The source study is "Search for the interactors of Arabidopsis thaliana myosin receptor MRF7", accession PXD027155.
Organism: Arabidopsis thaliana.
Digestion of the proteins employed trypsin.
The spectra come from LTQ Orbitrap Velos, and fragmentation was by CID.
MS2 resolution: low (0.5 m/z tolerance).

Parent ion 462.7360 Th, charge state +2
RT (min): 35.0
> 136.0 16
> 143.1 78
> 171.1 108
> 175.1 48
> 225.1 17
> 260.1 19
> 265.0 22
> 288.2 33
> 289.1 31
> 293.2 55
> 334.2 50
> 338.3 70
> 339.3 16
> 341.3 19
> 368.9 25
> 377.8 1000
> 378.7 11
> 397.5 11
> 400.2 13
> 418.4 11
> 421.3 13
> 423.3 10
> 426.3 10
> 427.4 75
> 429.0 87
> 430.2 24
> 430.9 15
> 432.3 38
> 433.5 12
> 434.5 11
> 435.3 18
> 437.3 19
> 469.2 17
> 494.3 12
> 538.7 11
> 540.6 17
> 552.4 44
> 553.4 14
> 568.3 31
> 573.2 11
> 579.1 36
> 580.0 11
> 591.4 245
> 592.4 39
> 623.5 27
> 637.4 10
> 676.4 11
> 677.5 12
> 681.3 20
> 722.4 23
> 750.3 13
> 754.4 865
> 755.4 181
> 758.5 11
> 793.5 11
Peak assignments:
377.8  y5++
754.4  y5
591.4  y4
755.4  y5 isotope
171.1  b2
143.1  a2
427.4  y6++
334.2  b3
175.1  y1
592.4  y4 isotope
288.2  y2
722.4  a6
Top candidate: AVYEC[Propionamide]LR
Assignment confidence: leaning, 75%
Observed mass: 923.457 Da